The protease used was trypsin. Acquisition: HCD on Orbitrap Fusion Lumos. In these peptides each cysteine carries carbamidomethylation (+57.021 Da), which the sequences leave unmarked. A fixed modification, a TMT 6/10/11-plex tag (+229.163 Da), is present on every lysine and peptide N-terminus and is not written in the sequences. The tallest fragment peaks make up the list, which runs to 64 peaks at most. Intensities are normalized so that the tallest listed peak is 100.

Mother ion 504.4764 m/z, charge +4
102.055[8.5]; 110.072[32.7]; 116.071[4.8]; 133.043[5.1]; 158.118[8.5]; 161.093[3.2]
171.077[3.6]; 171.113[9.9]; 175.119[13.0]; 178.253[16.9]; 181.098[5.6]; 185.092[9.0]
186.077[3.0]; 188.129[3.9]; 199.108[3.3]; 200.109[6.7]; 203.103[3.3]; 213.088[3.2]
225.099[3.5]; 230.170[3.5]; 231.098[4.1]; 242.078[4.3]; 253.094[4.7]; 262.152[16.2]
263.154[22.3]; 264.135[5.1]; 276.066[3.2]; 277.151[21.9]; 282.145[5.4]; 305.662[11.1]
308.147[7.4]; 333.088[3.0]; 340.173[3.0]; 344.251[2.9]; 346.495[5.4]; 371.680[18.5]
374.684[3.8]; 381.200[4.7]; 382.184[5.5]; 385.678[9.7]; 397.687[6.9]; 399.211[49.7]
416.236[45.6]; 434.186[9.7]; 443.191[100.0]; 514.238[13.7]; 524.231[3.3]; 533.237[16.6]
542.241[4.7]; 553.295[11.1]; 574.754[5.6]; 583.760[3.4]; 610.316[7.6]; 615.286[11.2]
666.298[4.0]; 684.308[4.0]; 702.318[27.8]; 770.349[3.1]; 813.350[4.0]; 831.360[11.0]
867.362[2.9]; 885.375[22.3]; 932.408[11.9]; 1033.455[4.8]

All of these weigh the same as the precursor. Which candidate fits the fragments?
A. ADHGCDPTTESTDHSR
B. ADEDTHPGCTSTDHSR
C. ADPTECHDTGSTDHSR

Answer: A

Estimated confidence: very high, 99%
Fragment ions: 102.06 is E immonium; 110.07 is H immonium; 133.04 is C(cam) immonium; 171.11 is int. PT-CO; 175.12 is y1; 181.10 is int. PT-H2O; 185.09 is int. DP-CO; 199.11 is int. PT; 200.11 is y3^2; 203.10 is int. TT; 213.09 is int. DP; 225.10 is int. HS; 230.17 is intact tag; 231.10 is int. TE; 253.09 is int. DH; 262.15 is y2; 276.07 is int. CD; 277.15 is b3^2; 305.66 is b4^2; 308.15 is y5^2; 333.09 is int. GCD; 381.20 is y3-H2O; 382.18 is y3-NH3; 385.68 is b5^2; 399.21 is y3; 416.24 is b2; 434.19 is b6-H2O^2; 443.19 is b6^2; 514.24 is y4; 533.24 is b8-H2O^2; 542.24 is b8^2; 553.30 is b3; 583.76 is b9-H2O^2; 610.32 is b4; 615.29 is y5; 684.31 is y6-H2O; 702.32 is y6; 770.35 is b5; 813.35 is y7-H2O; 831.36 is y7; 867.36 is b6-H2O; 885.38 is b6; 932.41 is y8; 1033.46 is y9